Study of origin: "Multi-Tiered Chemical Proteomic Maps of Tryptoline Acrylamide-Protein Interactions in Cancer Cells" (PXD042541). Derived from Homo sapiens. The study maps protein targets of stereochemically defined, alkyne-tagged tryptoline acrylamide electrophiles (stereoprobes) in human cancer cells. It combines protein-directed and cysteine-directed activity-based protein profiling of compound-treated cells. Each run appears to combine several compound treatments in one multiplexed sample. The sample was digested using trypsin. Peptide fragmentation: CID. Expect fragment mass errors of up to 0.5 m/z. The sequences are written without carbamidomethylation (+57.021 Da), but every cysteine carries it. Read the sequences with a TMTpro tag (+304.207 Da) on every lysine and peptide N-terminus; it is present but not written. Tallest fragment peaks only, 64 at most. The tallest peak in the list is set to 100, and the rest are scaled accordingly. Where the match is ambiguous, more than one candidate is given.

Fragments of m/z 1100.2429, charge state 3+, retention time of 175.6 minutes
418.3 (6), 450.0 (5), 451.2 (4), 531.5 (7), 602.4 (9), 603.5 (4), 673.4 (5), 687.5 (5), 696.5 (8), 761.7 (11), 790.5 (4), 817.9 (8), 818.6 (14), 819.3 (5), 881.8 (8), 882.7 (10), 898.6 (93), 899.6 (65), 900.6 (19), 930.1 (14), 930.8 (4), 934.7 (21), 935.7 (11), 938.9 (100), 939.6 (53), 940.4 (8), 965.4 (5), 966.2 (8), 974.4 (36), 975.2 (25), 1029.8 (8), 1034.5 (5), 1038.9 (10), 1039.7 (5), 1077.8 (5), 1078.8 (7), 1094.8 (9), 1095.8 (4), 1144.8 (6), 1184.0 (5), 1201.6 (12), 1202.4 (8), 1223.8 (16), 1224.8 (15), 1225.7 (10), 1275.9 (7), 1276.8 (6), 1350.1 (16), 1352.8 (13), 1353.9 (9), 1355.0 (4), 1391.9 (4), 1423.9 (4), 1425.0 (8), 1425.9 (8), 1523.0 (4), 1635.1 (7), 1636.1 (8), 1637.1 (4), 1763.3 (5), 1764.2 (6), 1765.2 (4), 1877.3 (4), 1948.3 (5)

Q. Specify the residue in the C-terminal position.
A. Arginine [R].

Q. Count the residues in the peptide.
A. Its length is 28 residues.

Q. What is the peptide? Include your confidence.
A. LLGSDGSPLMDMLQLAEEPVPQAGQELR (prob. 0.99)

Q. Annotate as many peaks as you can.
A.
- 418.3: b1
- 450.0: y8^2
- 531.5: b2
- 602.4: y5
- 603.5: y5 M+1
- 673.4: y6
- 761.7: b12^2
- 790.5: b5
- 898.6: y8
- 899.6: y8 M+1
- 934.7: b7
- 935.7: b7 M+1
- 938.9: b15^2
- 974.4: b16^2
- 1029.8: b17-H2O^2
- 1038.9: b17^2
- 1094.8: y10
- 1095.8: y10 M+1
- 1144.8: b9
- 1201.6: b20^2
- 1223.8: y11
- 1224.8: y11 M+1
- 1275.9: b10
- 1276.8: b10 M+1
- 1352.8: y12
- 1353.9: y12 M+1
- 1423.9: y13
- 1635.1: b13
- 1636.1: b13 M+1

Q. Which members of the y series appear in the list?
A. y5, y6, y8, y10, y11, y12 and y13.

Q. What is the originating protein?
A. Nicotinate phosphoribosyltransferase (NAPRT, Q6XQN6), residues 426 to 453.

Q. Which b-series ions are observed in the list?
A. b1, b2, b5, b7, b9, b10, b12, b13, b15, b16, b17 and b20.

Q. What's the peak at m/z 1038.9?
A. m/z 1038.9 is identified as b17^2, representing the first 17 residues (LLGSDGSPLMDMLQLAE), charge 2+.